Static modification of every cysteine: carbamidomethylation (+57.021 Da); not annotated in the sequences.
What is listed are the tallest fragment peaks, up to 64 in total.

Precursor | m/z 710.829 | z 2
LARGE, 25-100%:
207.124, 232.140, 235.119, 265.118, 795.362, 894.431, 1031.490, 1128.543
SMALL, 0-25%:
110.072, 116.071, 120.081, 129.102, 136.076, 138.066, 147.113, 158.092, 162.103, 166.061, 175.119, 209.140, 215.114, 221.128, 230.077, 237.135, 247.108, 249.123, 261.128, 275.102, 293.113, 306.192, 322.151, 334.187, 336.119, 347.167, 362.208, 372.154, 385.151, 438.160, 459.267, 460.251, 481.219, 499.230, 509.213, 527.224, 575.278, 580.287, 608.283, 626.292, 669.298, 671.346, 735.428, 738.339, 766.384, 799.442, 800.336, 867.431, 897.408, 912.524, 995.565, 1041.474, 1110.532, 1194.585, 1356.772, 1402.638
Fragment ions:
ion	m/z
immonium H	110.072
immonium Y	136.076
y_1-NH3	158.092
y_1	175.119
int PH-CO	207.124
int HV-CO	209.140
y_2-NH3	215.114
y_2	232.140
int PH	235.119
int HV	237.135
a_2	265.118
b_2-H2O	275.102
b_2	293.113
int PHV	334.187
int GYD	336.119
y_3	347.167
b_3-H2O	372.154
y_4	460.251
a_4	499.230
b_4-H2O	509.213
b_4	527.224
y_5	575.278
b_5-H2O	608.283
b_5	626.292
int PHVGYD	669.298
y_6	738.339
y_7	795.362
y_8	894.431
y_9	1031.490
y_10-H2O	1110.532
y_10	1128.543
Peptide: EYPHVGYDLDGR (99%)
Modifications: none; Formula: C63H89N17O21; Calculated monoisotopic mass: 1419.6419 Da; Explained intensity: 79%; Taxon: Spodoptera frugiperda; Neutral mass: 1419.643 Da; Order not fixed by the main ion series: E1-Y2

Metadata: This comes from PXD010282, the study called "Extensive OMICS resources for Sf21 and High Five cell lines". Species in the dataset: Spodoptera frugiperda and Trichoplusia ni. Sample conditions: strain: Sf21; material: cells; extract: tryptic peptides, high pH reversed-phase prefractionated; method: MaxQuant Andromeda peak list, HCD FTMS. Digest: trypsin. Fragment peaks have been charge-reduced to 1+ wherever their charge could be determined.